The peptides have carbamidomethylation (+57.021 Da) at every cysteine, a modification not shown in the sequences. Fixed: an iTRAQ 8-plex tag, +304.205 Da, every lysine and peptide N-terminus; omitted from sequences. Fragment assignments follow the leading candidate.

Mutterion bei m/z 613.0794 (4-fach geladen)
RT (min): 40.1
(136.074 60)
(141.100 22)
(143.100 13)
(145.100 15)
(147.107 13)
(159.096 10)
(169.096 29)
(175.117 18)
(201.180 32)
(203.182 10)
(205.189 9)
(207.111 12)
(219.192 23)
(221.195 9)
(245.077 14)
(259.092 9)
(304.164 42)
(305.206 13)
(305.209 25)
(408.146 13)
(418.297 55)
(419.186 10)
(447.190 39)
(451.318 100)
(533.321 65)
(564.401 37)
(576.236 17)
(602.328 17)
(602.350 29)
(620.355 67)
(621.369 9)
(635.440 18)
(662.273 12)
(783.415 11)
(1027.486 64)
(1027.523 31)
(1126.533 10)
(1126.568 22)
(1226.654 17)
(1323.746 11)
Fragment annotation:
y1 +K 451.318
y2 +L 564.401
y3 +A 635.440
y9 1323.746
b1 +I 418.297
b2 +D 533.321
b3 +S 620.355
b4 +Y 783.415
b6 +ED 1027.486
b3-H2O 602.350
internal PA 169.096
internal ED 245.077
internal PAYD 447.190
Y immonium 136.074
Call: IDSYEDVPAYDELALK
Estimated probability: 99%
Alternatives: -
Backbone bonds with an ion: 9 of 15
Taxon: Arachis hypogaea

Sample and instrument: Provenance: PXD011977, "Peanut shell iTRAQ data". Biological source: Arachis hypogaea. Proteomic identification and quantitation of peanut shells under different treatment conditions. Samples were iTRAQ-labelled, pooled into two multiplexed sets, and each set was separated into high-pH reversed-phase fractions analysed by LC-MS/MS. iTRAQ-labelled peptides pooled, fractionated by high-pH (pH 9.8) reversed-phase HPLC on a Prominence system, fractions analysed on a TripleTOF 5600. The digesting enzyme was trypsin. The experiment used TripleTOF 5600 as its mass spectrometer.